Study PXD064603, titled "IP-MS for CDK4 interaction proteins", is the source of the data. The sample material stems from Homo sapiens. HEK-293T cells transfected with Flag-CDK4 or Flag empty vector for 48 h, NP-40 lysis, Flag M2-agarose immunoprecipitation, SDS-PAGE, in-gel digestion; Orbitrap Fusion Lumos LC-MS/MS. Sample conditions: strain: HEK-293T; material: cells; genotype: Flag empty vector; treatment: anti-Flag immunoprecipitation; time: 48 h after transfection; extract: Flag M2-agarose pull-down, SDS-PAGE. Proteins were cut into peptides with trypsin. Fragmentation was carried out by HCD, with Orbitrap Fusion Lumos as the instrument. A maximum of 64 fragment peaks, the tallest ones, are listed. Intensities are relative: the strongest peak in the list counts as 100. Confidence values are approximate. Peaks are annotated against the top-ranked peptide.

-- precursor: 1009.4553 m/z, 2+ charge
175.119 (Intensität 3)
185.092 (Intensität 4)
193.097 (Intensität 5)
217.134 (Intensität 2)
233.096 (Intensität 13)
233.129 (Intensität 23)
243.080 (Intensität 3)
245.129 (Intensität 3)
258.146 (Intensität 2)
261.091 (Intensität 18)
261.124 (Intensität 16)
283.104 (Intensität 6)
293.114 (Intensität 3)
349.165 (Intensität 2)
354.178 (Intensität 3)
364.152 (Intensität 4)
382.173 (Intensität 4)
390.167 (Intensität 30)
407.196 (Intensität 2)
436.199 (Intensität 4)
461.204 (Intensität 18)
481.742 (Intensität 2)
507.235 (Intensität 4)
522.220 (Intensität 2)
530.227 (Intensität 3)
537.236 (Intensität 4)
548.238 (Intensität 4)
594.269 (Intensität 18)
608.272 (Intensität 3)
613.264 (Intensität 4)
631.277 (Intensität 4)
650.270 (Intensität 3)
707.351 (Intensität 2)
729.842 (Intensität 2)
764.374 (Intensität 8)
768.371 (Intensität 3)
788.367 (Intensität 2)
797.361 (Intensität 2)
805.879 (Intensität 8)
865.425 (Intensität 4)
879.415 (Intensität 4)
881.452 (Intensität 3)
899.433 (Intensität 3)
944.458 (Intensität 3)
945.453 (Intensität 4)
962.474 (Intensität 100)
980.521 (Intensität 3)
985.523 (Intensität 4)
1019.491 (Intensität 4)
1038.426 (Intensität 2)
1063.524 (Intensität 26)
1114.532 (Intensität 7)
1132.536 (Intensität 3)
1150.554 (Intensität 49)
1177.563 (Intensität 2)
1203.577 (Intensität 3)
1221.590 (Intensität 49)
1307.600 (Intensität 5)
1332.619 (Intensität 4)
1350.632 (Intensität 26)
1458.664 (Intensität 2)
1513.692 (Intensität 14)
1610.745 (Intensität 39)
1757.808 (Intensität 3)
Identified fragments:
175.119 y1 +R
349.165 y2 +C[Propionamide]
436.199 y3 +S
507.235 y4 +A
594.269 y5 +S
707.351 y6 +I
764.374 y7 +G
865.425 y8 +T
962.474 y9 +P
481.742 y9++
1063.524 y10 +T
1150.554 y11 +S
1221.590 y12 +A
1350.632 y13 +E
1513.692 y14 +Y
1610.745 y15 +P
805.879 y15++
1757.808 y16 +F
879.415 y16++
261.091 b2 +EM
944.458 y9-H2O
945.453 y9-NH3
1132.536 y11-H2O
1203.577 y12-H2O
1332.619 y13-H2O
797.361 y15-NH3++
243.080 b2-H2O
650.270 b5-H2O
1038.426 b9-H2O
233.096 a2
217.134 internal-FP-CO
233.129 internal-PY-CO
245.129 internal-FP
258.146 internal-GIS
261.124 internal-PY
293.114 internal-YE
364.152 internal-YEA
390.167 internal-PYE
461.204 internal-PYEA
537.236 internal-FPYE
548.238 internal-PYEAS
Sequences that fit:
  EMFPYEASTPTGISASC[Propionamide]R 0.90
Molecular formula: C86H132N22O30S2
Calculated monoisotopic mass: 2016.8921 Da
Matched intensity: 87%
Source protein: Lamina-associated polypeptide 2, isoforms beta/gamma (TMPO, P42167)
Species: Homo sapiens
Precursor neutral mass: 2016.896 Da